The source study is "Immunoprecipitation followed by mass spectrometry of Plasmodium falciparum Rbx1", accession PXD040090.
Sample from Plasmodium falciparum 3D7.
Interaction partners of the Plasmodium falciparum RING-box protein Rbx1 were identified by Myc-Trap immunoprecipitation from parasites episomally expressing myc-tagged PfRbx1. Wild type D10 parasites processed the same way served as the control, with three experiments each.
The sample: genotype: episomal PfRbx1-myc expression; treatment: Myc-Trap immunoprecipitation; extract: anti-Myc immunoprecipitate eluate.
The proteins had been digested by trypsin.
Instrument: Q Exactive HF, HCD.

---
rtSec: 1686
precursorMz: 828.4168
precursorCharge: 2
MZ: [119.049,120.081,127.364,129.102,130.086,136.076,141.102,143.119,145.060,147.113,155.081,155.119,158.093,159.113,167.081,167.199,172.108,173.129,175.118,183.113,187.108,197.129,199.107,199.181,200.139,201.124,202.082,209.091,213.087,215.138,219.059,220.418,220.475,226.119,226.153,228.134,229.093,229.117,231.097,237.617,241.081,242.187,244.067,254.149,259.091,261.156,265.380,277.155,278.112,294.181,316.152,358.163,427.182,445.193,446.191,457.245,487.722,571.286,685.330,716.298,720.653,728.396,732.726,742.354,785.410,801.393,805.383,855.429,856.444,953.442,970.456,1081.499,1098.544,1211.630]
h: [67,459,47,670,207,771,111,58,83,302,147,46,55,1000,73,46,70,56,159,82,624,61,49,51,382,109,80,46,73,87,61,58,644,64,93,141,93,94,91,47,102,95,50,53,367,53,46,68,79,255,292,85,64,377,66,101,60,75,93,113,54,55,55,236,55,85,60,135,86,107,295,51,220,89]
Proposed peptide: SVEEIKDIGNNYFK, probability 0.99
Mods: none | Molecular formula: C74H114N18O25 | Precursor mass error: -0.7 ppm | Protein: Tetratricopeptide repeat protein, putative (PF3D7_1241900, Q8I510) | Residues: 503-516 | Order not fixed by the main ion series: S1-V2
Fragment annotation: a2 = 159.113, Y immonium = 136.076, y1-H2O = 129.102, b2 = 187.108, F immonium = 120.081, b4 = 445.193, EE internal = 259.091, y1 = 147.113, y8 = 970.456, b3 = 316.152, y2 = 294.181, y6 = 742.354, y9 = 1098.544, y1-NH3 = 130.086, y7 = 855.429, VE-CO internal = 201.124, y8-NH3 = 953.442, EE-H2O internal = 241.081, y3 = 457.245, IK internal = 242.187, VE internal = 229.117, y5 = 685.330, NN internal = 229.093, EE-CO internal = 231.097, y10 = 1211.630, b7 = 801.393, VEE internal = 358.163, NY internal = 278.112, y4 = 571.286, y2-NH3 = 277.155, b4-H2O = 427.182